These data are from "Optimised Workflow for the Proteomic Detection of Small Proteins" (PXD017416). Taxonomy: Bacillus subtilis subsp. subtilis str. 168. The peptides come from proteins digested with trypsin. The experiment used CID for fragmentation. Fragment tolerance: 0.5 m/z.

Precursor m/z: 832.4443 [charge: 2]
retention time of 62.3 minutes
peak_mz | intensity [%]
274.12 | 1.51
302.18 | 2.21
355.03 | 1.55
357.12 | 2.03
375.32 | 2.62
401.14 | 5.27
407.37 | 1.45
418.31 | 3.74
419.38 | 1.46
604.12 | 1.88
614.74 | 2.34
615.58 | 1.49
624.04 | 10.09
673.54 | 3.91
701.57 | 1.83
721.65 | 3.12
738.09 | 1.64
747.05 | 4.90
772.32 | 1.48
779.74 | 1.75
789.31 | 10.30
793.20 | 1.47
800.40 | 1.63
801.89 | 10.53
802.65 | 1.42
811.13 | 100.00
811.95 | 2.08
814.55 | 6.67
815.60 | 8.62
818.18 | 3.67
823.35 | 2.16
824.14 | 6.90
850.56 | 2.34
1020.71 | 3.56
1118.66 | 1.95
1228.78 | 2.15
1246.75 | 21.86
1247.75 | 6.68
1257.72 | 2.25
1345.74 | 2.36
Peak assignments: 407.37 (y3); 721.65 (y6); 850.56 (y7); 1020.71 (y9); 1246.75 (y11); 624.04 (y11++); 1345.74 (y12); 747.05 (y13++); 418.31 (b3); 814.55 (b7); 1257.72 (b11); 1228.78 (y11-H2O); 302.18 (b2-NH3); 419.38 (b3 isotope); 1247.75 (y11 isotope)
Plausible peptides:
1. [+43.0058]-KFVPEGIEGRTPYK | 80%
2. K[+43.0058]FVPEGIEGRTPYK | 10%
Source protein: Inosine-5'-monophosphate dehydrogenase (guaB, P21879) | Organism: Bacillus subtilis